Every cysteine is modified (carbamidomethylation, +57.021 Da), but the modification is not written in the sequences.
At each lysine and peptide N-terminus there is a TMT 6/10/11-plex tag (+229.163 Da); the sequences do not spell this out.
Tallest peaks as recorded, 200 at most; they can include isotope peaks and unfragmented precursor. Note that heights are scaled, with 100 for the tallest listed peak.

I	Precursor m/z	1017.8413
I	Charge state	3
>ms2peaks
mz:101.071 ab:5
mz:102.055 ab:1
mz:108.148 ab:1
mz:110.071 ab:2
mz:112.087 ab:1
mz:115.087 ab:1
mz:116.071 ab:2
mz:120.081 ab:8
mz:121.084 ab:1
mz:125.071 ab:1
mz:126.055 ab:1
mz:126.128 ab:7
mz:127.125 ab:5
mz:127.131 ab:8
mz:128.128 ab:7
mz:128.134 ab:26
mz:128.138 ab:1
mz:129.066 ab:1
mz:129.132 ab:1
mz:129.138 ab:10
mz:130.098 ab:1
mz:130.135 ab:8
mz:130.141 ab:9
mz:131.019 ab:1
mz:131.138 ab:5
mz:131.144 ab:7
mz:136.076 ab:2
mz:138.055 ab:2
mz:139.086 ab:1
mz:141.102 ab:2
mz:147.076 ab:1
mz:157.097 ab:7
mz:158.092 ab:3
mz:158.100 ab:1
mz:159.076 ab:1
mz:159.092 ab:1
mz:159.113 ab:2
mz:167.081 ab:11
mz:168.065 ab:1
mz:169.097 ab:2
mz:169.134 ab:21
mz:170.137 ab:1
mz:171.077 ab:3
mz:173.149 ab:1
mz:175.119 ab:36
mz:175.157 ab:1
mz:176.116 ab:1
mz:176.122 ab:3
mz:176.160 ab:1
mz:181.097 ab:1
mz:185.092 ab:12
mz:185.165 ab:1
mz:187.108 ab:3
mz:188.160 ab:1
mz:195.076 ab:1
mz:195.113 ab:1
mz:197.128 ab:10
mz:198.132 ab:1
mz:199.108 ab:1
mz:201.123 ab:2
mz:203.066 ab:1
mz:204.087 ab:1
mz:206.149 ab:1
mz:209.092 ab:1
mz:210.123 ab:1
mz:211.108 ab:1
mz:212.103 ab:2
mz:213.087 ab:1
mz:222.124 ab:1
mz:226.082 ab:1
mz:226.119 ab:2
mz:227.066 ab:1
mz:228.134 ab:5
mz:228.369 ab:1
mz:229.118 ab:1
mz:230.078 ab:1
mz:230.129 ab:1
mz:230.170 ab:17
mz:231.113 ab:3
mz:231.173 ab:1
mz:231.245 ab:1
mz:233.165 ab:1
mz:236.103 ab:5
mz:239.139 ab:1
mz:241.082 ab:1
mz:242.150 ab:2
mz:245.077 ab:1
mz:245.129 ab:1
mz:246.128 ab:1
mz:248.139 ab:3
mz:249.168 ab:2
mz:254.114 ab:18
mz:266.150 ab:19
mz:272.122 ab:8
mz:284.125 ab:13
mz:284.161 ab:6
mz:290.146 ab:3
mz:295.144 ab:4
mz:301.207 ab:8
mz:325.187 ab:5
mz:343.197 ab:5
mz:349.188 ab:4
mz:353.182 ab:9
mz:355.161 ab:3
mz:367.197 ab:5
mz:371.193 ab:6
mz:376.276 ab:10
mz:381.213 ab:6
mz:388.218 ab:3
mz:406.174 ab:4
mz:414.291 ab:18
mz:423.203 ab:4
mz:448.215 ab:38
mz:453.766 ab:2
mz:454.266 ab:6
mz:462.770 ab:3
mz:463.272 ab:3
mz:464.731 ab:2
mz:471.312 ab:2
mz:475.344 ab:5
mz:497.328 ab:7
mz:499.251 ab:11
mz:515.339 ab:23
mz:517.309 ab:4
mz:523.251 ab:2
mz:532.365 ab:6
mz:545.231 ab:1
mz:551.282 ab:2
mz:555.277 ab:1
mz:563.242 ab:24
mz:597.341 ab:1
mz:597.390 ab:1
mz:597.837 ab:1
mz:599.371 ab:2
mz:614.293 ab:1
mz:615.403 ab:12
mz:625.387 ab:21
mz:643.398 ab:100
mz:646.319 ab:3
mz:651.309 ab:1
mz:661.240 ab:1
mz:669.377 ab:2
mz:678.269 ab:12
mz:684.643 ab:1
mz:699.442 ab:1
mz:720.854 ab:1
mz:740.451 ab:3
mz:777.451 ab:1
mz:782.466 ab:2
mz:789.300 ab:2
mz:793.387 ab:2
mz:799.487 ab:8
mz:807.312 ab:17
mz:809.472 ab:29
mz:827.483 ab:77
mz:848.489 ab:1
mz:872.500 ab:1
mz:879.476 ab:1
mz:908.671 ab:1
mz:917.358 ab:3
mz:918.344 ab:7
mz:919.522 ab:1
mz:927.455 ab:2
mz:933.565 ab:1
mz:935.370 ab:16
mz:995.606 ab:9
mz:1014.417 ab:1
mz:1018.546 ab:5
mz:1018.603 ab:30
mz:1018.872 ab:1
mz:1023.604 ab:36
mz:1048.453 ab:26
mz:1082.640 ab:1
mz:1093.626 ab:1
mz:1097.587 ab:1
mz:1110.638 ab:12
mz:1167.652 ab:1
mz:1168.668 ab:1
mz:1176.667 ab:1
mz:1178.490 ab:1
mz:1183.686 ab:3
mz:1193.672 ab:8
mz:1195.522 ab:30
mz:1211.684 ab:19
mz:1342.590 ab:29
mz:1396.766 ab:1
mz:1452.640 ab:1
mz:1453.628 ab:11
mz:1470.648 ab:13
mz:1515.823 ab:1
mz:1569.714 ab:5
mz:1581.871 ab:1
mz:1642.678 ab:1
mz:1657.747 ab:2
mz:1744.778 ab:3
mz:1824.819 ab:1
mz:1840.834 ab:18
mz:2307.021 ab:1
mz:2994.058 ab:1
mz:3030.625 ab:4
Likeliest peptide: ALTQPSPVSTPSSVQFFLQEDDSADR, near certain, 99%
Elemental formula: C130[13C]4H208N33[15N]O47; Calculated monoisotopic mass: 3050.5036 Da; Precursor mass error: -0.5 ppm; Bond coverage: 22 of 25; Source protein: Anion exchange protein 2 (SLC4A2, P04920); Species: Homo sapiens
Identified fragments: Imm-Q 101.071; Imm-E 102.055; Imm-R-NH3 112.087; Imm-F 120.081; Imm-F isotope 121.084; tag reporter 126.128; tag reporter 127.125; tag reporter 127.131; tag reporter 128.128; tag reporter 128.134; tag reporter 128.138; tag reporter 129.132; tag reporter 129.138; tag reporter 130.135; tag reporter 130.141; tag reporter 131.138; tag reporter 131.144; int(PS-CO) 157.097; y1-NH3 158.092; int(PS-CO) isotope 158.100; int(SA) 159.076; int(VS-CO) 159.113; int(PS-H2O) 167.081; int(VS-H2O) 169.097; int(PV-CO) 169.134; int(PV-CO) isotope 170.137; y1 175.119; y1 isotope 176.122; y3++ 181.097; int(PS) 185.092; int(VS) 187.108; int(PV) 197.128; int(PV) isotope 198.132; int(TP) 199.108; int(DS) 203.066; int(QP) 226.119; int(ED-H2O) 227.066; int(VQ) 228.134; whole tag 230.170; whole tag isotope 231.173; int(LQ) 242.150; int(ED) 245.077; int(PSS-H2O) 254.114; int(SPV-H2O) 266.150; int(PSS) 272.122; int(SPV) 284.161; y2 290.146; int(FF) 295.144; b1 301.207; int(LTQ-H2O) 325.187; int(LTQ) 343.197; int(LQE-H2O) 353.182; int(LQE) 371.193; int(PSPV) 381.213; b2 414.291; int(QFF) 423.203; y4 448.215; b3-H2O 497.328; int(PSSVQ) 499.251; b3 515.339; y5-H2O 545.231; y5 563.242; a4 615.403; b4-H2O 625.387; b4 643.398; int(PSSVQF) 646.319; y6-NH3 661.240; y6 678.269; b5 740.451; y7-H2O 789.300; a6 799.487; y7 807.312; b6-H2O 809.472; b6 827.483; y8-H2O 917.358; y8-NH3 918.344; y8 935.370; a8 995.606; b8 1023.604; y9 1048.453; a9 1082.640; b9 1110.638; y10-NH3 1178.490; a10 1183.686; b10-H2O 1193.672; y10 1195.522; b10 1211.684; y11 1342.590; y12-H2O 1452.640; y12-NH3 1453.628; y12 1470.648; y13 1569.714; b14 1581.871; y16 1840.834

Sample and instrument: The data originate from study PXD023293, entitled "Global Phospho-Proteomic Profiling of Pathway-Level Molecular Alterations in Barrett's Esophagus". Sample source (organism): Homo sapiens. Sample details: material: esophageal biopsy; multiplexed: Barrett's esophagus, paired adjacent normal and non-Barrett's control biopsies. For digestion, trypsin was used. Spectra from Q Exactive HF-X. These are deconvoluted peaks, so an ion of higher charge, the precursor included, can appear at its 1+ m/z.